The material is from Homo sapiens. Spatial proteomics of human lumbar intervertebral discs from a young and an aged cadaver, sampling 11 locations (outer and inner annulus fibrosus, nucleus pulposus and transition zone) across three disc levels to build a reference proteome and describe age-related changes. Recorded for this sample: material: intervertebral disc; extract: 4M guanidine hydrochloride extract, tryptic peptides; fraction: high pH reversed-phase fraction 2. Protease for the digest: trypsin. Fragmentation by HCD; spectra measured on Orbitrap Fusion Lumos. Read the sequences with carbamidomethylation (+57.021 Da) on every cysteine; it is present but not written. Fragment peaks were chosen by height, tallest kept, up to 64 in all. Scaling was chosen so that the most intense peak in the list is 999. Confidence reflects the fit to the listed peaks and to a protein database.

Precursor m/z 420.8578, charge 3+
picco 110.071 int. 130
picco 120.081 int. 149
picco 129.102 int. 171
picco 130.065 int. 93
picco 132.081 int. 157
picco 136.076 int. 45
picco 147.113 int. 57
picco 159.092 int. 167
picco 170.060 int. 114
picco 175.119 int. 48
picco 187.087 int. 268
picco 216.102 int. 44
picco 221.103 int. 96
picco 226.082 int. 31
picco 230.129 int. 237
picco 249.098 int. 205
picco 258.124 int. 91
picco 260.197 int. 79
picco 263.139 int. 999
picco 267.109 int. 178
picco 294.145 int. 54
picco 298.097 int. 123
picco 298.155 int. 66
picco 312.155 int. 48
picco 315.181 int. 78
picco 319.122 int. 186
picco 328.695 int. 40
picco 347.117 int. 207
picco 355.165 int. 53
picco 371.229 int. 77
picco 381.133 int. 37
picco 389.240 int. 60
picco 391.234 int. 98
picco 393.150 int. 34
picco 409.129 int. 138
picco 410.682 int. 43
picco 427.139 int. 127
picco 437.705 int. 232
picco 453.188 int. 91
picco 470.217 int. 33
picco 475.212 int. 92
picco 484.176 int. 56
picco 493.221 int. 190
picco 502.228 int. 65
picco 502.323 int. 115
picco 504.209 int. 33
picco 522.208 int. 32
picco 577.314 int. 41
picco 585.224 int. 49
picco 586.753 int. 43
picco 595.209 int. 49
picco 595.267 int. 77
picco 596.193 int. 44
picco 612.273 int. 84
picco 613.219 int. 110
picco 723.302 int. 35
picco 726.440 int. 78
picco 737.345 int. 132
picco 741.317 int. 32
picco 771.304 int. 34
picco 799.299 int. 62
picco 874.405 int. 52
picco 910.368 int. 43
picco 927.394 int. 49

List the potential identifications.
{"AWEHCWKPF": 0.99}

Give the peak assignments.
m/z 263.139: y2
m/z 391.234: y3
m/z 577.314: y4
m/z 737.345: y5
m/z 874.405: y6
m/z 437.705: y6 2+
m/z 502.228: y7 2+
m/z 595.267: y8 2+
m/z 258.124: b2
m/z 493.221: y7-H2O 2+
m/z 586.753: y8-NH3 2+
m/z 230.129: a2
m/z 409.129: internal EHC-H2O
m/z 427.139: internal EHC
m/z 453.188: internal WEH
m/z 475.212: internal CWK
m/z 484.176: internal HCW
m/z 612.273: internal HCWK
m/z 613.219: internal WEHC
m/z 110.071: Imm-H
m/z 120.081: Imm-F
m/z 159.092: Imm-W

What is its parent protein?
Fibroblast growth factor-binding protein 2 (FGFBP2, Q9BYJ0), residues 202 to 210.

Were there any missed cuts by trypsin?
No missed cleavages.